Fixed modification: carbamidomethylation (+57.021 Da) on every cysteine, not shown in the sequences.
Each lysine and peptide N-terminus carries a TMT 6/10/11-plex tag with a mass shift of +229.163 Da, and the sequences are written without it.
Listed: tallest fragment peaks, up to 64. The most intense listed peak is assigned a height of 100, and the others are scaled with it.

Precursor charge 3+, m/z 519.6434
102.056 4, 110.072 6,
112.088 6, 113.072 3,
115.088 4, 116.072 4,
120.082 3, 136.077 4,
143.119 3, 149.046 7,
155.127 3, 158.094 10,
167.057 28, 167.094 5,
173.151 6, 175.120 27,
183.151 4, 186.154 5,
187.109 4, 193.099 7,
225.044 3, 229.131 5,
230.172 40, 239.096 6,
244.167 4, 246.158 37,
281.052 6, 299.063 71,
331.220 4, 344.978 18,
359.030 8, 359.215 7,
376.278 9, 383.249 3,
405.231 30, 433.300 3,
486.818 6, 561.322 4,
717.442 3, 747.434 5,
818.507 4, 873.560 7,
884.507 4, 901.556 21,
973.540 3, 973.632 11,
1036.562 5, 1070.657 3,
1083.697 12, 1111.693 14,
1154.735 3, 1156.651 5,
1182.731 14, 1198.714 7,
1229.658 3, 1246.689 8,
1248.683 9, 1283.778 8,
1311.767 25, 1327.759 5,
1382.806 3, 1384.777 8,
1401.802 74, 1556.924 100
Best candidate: EQGKPIAEAR (70%); else EQGKPLAEAR (30%)
Neutral mass: 1555.908 Da
Interpreted peaks (top candidate): y1+ at 175.120; y2+ at 246.158; y8+ at 1070.657; y9+ at 1198.714; b1+ at 359.215; b4+ at 901.556; b6+ at 1111.693; b7+ at 1182.731; b8+ at 1311.767; b9+ at 1382.806; y1-NH3+ at 158.094; y2-NH3+ at 229.131; a1+ at 331.220; a4+ at 873.560; a6+ at 1083.697; a7+ at 1154.735; a8+ at 1283.778; p+ at 1556.924; imm(E) at 102.056; imm(R-NH3) at 112.088; intact tag at 230.172

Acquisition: Species: Cupriavidus necator H16. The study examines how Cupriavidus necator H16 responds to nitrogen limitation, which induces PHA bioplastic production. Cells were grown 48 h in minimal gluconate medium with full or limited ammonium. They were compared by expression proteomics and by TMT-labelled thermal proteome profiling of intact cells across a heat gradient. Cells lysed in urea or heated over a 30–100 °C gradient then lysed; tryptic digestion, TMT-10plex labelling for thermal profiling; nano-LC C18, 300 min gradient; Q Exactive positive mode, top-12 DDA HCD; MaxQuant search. Sample conditions: strain: H16; material: cells. Protein digestion was performed with trypsin. Instrument: Q Exactive. Multiply charged fragments may be listed at their singly charged m/z, since the data were charge-deconvoluted.